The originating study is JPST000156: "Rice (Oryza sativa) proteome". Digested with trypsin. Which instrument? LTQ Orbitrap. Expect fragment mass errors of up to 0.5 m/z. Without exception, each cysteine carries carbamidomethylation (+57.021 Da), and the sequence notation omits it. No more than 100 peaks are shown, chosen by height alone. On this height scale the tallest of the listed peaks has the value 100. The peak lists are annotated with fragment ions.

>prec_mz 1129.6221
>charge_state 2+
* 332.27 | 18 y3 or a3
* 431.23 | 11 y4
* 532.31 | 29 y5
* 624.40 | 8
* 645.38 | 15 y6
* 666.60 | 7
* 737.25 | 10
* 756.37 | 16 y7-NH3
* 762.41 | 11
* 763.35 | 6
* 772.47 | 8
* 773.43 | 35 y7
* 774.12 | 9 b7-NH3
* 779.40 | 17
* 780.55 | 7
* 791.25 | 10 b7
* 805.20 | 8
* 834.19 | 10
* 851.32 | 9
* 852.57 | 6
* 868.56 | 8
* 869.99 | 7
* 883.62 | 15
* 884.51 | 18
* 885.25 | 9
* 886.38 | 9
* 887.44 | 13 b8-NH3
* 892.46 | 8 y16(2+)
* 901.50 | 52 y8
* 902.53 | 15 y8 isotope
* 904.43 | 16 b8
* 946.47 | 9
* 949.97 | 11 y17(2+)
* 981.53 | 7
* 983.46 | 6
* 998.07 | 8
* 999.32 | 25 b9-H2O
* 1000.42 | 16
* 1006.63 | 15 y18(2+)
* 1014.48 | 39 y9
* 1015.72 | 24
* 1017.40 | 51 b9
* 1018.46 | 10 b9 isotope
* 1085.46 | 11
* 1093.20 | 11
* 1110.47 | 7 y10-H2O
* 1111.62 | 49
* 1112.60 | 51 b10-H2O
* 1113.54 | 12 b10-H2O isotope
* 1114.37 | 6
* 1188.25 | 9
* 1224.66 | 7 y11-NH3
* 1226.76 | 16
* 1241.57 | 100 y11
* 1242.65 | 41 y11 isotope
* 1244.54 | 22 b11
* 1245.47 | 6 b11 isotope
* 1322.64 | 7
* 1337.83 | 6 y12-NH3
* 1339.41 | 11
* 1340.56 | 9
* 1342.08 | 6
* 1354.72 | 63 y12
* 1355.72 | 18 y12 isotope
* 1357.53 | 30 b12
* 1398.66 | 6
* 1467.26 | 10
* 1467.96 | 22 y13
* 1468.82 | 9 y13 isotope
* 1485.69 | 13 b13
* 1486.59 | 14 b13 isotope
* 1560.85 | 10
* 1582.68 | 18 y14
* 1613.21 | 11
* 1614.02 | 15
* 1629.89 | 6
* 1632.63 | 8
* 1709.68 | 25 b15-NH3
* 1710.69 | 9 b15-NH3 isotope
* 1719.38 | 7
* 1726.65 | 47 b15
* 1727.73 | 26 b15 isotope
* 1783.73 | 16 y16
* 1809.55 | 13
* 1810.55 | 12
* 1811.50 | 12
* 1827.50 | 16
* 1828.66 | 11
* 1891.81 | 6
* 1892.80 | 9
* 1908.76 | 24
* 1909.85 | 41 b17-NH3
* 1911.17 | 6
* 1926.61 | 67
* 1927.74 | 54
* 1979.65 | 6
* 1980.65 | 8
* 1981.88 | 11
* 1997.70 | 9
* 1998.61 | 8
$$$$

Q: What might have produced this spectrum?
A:
  VFLDSNDLLLNLQQLTVANK [99%]